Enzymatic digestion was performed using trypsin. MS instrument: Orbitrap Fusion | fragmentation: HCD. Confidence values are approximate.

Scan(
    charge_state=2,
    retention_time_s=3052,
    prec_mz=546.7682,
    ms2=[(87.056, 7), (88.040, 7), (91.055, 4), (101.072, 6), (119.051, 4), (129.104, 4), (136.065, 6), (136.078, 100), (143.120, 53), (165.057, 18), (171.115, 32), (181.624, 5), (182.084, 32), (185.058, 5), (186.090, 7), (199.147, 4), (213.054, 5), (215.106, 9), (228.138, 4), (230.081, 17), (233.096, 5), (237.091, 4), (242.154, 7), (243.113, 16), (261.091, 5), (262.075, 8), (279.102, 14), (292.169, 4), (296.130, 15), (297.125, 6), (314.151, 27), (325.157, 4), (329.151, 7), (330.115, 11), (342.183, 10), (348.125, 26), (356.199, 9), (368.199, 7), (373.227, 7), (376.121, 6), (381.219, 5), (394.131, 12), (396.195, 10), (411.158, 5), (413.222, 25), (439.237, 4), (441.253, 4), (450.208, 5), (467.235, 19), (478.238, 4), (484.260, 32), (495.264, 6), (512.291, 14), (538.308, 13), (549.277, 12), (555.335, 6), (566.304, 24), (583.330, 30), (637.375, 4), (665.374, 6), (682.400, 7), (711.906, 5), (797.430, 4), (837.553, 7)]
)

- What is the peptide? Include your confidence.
  AVANQVVDNY
Confidence in the match: confident, 99%

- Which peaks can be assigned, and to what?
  {"immonium N": 87.056, "immonium D": 88.040, "immonium Q": 101.072, "immonium Y": 136.078, "a2": 143.120, "b2": 171.115, "y1": 182.084, "AN internal": 186.090, "VV internal": 199.147, "VD internal": 215.106, "QV internal": 228.138, "DN internal": 230.081, "b3": 242.154, "NQ internal": 243.113, "y2-NH3": 279.102, "y2": 296.130, "ANQ internal": 314.151, "VDN internal": 329.151, "NQV internal": 342.183, "b4": 356.199, "y3-NH3": 394.131, "y3": 411.158, "VANQ internal": 413.222, "NQVV internal": 441.253, "b5-NH3": 467.235, "b5": 484.260, "a6": 555.335, "b6-NH3": 566.304, "b6": 583.330, "b7-NH3": 665.374, "b7": 682.400, "b8": 797.430}

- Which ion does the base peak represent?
  m/z 136.078 represents immonium Y, namely the immonium ion of tyrosine.

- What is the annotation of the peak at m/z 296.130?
  The ion at m/z 296.130 is y2, corresponding to the last 2 residues (NY), charge 1+.

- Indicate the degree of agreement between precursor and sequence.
  Referenced to the computed m/z of 546.7696, the error is -2.6 ppm.